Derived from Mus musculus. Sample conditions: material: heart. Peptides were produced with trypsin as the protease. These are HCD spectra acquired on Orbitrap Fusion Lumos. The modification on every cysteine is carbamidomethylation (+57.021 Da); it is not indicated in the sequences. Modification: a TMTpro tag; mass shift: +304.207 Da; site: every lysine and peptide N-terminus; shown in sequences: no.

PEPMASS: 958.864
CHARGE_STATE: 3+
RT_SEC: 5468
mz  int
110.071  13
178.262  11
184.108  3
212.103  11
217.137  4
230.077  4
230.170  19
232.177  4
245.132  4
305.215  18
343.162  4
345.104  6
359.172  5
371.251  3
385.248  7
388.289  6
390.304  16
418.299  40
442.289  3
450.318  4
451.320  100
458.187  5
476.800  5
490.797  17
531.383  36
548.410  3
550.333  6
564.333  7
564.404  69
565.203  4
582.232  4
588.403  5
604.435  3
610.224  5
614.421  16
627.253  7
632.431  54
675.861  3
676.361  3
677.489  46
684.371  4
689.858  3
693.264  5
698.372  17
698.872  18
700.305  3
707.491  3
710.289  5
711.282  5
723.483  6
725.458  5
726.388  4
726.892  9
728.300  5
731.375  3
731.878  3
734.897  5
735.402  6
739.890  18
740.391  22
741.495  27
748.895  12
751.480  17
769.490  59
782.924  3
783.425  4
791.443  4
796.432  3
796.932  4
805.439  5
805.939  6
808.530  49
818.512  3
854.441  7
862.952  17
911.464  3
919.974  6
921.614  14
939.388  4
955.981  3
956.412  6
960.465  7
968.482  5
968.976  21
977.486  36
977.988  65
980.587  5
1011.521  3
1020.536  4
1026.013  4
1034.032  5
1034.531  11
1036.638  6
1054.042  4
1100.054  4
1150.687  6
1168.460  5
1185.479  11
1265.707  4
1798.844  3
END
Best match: IITHPNFNGN(-nh3)TLDNDIMLIK (long shot); else IITHPNFN(-nh3)GNTLDNDIMLIK (long shot)
Localization is not certain.
Assigned peaks for the leading candidate:
451.320 → y1 +K
564.404 → y2 +I
677.489 → y3 +L
808.530 → y4 +M
921.614 → y5 +I
1036.638 → y6 +D
1150.687 → y7 +N
1265.707 → y8 +D
418.299 → b1 +I
531.383 → b2 +I
632.431 → b3 +T
769.490 → b4 +H
385.248 → b4^2+
980.587 → b6 +PN
490.797 → b6^2+
564.333 → b7^2+ +F
698.372 → b10^2+ +NGN(-nh3)
748.895 → b11^2+ +T
805.439 → b12^2+ +L
862.952 → b13^2+ +D
919.974 → b14^2+ +N
977.486 → b15^2+ +D
1034.032 → b16^2+ +I
614.421 → b3-H2O
751.480 → b4-H2O
689.858 → b10-NH3^2+
739.890 → b11-H2O^2+
796.432 → b12-H2O^2+
854.441 → b13-NH3^2+
911.464 → b14-NH3^2+
968.482 → b15-H2O^2+
968.976 → b15-NH3^2+
390.304 → a1
604.435 → a3
741.495 → a4
184.108 → int(PN-CO)
212.103 → int(PN)
217.137 → int(IM-CO)
230.077 → int(DN)
245.132 → int(IM)
343.162 → int(LDN)
345.104 → int(DND)
359.172 → int(PNF)
458.187 → int(LDND)
627.253 → int(PNFNGN(-nh3))
110.071 → Imm-H
305.215 → intact tag
698.872 → b10^2+ 13C
740.391 → b11-H2O^2+ 13C
796.932 → b12-H2O^2+ 13C
805.939 → b12^2+ 13C
977.988 → b15^2+ 13C
1034.531 → b16^2+ 13C